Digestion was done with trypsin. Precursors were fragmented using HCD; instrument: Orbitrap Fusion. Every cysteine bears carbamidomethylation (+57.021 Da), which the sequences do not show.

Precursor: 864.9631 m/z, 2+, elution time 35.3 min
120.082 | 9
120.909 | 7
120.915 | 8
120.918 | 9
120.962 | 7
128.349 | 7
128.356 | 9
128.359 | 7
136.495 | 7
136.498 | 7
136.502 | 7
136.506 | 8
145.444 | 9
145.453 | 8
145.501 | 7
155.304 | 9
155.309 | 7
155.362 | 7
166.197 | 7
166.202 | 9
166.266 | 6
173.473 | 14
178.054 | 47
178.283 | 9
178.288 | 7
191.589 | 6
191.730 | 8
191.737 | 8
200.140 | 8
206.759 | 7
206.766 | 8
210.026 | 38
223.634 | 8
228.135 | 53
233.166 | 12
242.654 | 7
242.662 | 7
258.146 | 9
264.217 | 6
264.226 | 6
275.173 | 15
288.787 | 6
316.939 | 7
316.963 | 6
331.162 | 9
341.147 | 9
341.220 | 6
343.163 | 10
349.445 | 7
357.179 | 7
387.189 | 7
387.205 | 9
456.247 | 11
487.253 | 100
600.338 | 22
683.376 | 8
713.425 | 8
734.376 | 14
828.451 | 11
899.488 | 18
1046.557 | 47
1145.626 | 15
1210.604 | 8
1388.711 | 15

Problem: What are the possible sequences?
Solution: LNIDQVFADILPDQK
How sure: 0.99

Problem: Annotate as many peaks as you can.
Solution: 120.08 -> imm F, 200.14 -> a2, 228.14 -> b2, 258.15 -> y2-NH3, 275.17 -> y2, 341.15 -> int(PDQ), 341.22 -> b3, 343.16 -> int(NID), 357.18 -> int(IDQ), 456.25 -> b4, 487.25 -> y4, 600.34 -> y5, 683.38 -> b6, 713.43 -> y6, 828.45 -> y7, 899.49 -> y8, 1046.56 -> y9, 1145.63 -> y10, 1388.71 -> y12

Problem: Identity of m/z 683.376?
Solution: What appears at m/z 683.376 is b6, namely the first 6 residues (LNIDQV), charge 1+.